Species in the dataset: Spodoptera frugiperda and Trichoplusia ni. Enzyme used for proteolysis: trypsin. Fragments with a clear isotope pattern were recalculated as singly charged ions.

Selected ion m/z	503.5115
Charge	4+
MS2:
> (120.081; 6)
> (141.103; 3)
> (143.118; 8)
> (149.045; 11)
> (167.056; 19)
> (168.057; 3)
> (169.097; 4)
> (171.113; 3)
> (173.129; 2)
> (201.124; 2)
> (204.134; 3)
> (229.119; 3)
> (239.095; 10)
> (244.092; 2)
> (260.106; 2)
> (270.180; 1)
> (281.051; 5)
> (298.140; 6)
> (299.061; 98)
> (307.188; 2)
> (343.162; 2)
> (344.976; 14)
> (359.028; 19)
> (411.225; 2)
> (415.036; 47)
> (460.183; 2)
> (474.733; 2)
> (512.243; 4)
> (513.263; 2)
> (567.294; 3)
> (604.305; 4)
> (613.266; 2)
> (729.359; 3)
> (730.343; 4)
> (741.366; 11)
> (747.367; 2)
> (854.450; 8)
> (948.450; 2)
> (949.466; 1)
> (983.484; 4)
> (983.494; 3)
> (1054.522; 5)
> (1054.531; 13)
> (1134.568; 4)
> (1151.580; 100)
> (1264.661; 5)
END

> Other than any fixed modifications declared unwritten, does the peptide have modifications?
The answer is no.

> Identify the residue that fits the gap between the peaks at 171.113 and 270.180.
The step is 99.067; valine (V) has residue mass 99.068 and matches it.

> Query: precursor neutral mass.
Taking the proton mass 1.00728 off the m/z and then multiplying by 4 gives 2010.017 Da.

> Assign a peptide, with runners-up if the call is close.
GLVENFSIPAELHERDGK
Probability correct: 0.99

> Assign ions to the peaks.
y10 1151.580, y9 1054.531, y6 741.366, a2 143.118, y7 854.450, imm. F 120.081, int(PAE) 298.140, y11 1264.661, b7-NH3 730.343, y10-NH3 1134.568, y5 604.305, y8 983.494, b2 171.113, y2 204.134, y10-H2O 2+ 567.294, b7-H2O 729.359, int(VEN) 343.162, int(IPAE) 411.225, b5 513.263, b7 747.367, b3 270.180

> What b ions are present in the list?
b2, b3, b5 and b7.

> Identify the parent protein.
Uncharacterized protein LOC113495595 isoform X1 (LOC113495595, A0A7E5VPD6, Trichoplusia ni), residues 37 to 54.

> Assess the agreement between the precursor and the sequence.
The m/z should be 503.5115 in theory, so the error is -0.1 ppm.